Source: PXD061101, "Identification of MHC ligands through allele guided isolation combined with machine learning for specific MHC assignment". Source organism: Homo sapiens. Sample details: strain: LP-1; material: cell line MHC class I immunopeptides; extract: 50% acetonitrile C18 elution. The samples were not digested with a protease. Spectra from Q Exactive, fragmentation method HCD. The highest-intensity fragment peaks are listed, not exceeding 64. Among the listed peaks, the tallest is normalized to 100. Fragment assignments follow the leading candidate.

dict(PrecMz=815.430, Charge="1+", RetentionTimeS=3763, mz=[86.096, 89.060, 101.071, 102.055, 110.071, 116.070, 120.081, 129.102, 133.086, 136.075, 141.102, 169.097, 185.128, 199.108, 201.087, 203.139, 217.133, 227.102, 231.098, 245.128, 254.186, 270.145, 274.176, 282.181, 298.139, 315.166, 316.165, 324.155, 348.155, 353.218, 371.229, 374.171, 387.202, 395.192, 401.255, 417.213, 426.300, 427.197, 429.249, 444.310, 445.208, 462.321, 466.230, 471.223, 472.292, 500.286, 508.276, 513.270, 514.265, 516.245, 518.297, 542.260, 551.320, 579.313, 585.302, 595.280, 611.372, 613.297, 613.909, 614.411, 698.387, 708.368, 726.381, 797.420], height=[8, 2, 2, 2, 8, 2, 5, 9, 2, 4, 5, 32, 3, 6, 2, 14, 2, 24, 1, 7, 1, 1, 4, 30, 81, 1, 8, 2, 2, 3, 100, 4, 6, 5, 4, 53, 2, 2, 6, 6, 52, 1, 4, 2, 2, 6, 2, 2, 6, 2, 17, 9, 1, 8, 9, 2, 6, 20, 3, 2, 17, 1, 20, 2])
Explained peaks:
  371.229 y4
  298.139 b3
  417.213 a4
  445.208 b4
  169.097 int PA
  282.181 int PAL
  227.102 b2
  613.297 b6
  726.381 b7
  698.387 a7
  518.297 y5
  203.139 y2
  542.260 b5
  585.302 a6
  316.165 int AFP
  86.096 L/I immonium
  245.128 int FP
  429.249 int FPAL
  514.265 a5
  199.108 a2
  387.202 int AFPA
  141.102 int PA-CO
  120.081 F immonium
  274.176 y3
  185.128 y2-H2O
  353.218 y4-H2O
  797.420 p-H2O
  217.133 int FP-CO
  427.197 b4-H2O
  348.155 int EAF
  102.055 E immonium
  201.087 int EA
  708.368 b7-H2O
  270.145 a3
Best match: PEAFPALA
Confidence: near certain, 99%
Also possible: none
Elemental formula: C39H58N8O11
Precursor neutral mass: 814.423 Da